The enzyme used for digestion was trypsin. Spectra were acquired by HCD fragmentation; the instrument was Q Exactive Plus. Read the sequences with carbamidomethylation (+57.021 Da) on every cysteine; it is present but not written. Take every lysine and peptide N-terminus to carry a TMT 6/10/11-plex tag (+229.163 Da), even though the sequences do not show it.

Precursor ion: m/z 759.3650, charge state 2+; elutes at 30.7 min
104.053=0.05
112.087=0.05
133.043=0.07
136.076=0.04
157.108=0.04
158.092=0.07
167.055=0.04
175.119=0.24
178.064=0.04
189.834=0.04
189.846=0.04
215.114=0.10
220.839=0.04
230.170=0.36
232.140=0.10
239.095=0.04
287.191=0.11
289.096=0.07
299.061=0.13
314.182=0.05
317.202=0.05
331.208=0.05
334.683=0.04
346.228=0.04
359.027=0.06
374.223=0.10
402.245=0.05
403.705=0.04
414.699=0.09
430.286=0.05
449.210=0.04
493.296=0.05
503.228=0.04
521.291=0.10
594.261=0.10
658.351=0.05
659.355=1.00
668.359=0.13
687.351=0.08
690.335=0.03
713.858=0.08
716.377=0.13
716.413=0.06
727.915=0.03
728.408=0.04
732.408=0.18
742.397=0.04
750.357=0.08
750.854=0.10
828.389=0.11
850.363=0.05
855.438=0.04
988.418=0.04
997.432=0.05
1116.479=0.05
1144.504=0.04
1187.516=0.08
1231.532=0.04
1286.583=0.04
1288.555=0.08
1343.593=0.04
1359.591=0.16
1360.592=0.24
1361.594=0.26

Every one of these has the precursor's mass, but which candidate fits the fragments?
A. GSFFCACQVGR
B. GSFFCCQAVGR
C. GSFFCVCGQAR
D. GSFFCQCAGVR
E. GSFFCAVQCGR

Pick B, GSFFCCQAVGR. b and y ion matches: 16 for A, 19 for B, 12 for C, 16 for D and 14 for E.

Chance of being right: 99%
Ion assignments:
| m/z | ion |
|---|---|
| 230.170 | intact tag |
| 175.119 | y1+ |
| 668.359 | b4+ |
| 287.191 | b1+ |
| 828.389 | b5+ |
| 232.140 | y2+ |
| 215.114 | y2-NH3+ |
| 374.223 | b2+ |
| 750.854 | precursor-NH3++ |
| 521.291 | b3+ |
| 750.357 | precursor-H2O++ |
| 1187.516 | b8+ |
| 158.092 | y1-NH3+ |
| 133.043 | immonium C(cam) |
| 850.363 | y7+ |
| 1116.479 | b7+ |
| 997.432 | y8+ |
| 314.182 | y3-NH3+ |
| 112.087 | immonium R-NH3 |
| 402.245 | y4+ |
| 331.208 | y3+ |
| 493.296 | a3+ |
| 1144.504 | y9+ |
| 346.228 | a2+ |
| 1231.532 | y10+ |
| 988.418 | b6+ |
| 1343.593 | b10+ |
| 1286.583 | b9+ |
| 157.108 | y1-H2O+ |
| 690.335 | y6+ |